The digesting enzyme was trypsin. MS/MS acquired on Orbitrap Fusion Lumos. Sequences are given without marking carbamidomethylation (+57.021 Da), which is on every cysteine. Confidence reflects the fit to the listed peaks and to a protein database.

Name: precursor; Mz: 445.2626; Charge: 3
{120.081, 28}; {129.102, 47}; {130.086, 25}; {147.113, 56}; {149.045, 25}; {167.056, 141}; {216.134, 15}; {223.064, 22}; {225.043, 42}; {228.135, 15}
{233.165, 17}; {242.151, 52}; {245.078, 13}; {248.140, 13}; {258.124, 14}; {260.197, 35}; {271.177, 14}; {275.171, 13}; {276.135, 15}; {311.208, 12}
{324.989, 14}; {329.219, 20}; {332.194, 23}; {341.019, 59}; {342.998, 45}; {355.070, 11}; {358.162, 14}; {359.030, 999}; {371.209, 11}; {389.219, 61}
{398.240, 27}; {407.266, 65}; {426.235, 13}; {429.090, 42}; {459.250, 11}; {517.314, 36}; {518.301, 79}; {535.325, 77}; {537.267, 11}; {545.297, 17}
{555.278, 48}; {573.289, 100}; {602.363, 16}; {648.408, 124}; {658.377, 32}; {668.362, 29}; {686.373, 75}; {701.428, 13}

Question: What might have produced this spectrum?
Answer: KSIDEIIQFLK
How sure: confident

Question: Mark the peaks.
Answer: 147.113 y1, 260.197 y2, 407.266 y3, 535.325 y4, 648.408 y5, 216.134 b2, 329.219 b3, 573.289 b5, 686.373 b6, 129.102 y1-18, 130.086 y1-17, 517.314 y4-18, 518.301 y4-17, 311.208 b3-18, 426.235 b4-18, 555.278 b5-18, 668.362 b6-18, 545.297 a5, 658.377 a6, 358.162 int IDE, 389.219 int IQF, 120.081 imm F

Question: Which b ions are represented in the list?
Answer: b2, b3, b5 and b6.